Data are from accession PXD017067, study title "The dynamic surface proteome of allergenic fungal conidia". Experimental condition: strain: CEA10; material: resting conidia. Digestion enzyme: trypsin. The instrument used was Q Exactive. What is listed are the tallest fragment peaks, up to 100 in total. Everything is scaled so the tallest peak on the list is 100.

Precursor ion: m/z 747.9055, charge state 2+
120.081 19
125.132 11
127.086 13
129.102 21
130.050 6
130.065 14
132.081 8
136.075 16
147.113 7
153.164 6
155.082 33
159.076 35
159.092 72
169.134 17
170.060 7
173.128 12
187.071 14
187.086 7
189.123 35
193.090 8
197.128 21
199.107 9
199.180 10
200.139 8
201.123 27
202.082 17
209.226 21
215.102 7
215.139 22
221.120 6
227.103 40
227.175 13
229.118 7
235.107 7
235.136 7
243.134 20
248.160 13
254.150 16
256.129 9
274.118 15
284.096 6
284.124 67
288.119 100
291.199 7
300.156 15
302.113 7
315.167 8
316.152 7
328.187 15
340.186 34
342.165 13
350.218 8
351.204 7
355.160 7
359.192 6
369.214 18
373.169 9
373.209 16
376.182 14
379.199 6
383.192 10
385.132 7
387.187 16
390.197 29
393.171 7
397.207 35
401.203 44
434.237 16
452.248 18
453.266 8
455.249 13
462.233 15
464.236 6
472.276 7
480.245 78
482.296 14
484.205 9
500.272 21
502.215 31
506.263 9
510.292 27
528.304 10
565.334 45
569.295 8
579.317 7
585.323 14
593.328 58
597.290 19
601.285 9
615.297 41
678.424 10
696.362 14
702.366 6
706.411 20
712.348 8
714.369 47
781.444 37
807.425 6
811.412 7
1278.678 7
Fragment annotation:
159.08: b2+
189.12: y2+
254.15: internal PVG
284.12: internal GPE
288.12: b3+
300.16: internal GEI
328.19: internal IVD
340.19: internal PEL
351.20: internal PVGP
373.21: a4+
383.19: b4-H2O+
397.21: internal GPEL
401.20: b4+
472.28: a5+
480.25: internal PVGPE
500.27: b5+
510.29: y5-H2O+
528.30: y5+
585.32: y6+
593.33: internal PVGPEL
597.29: b6-H2O+
615.30: b6+
696.36: b7-H2O+
714.37: b7+
781.44: y8+
811.41: b8+
Putative peptide: TGEIVDVPVGPELLG
Confidence: high
Mods: none
Theoretical neutral mass: 1493.7977 Da
Error: -0.9 ppm
Matched intensity: 45%
Bond coverage: 10 of 14
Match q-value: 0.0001
Source protein: ATP synthase subunit alpha (AFUA_8G05320, Q4WC88)
Protein positions: 137-151
Observed mass: 1493.796 Da
Order not shown by the fragments: T1-G2, P11-L13, L14-G15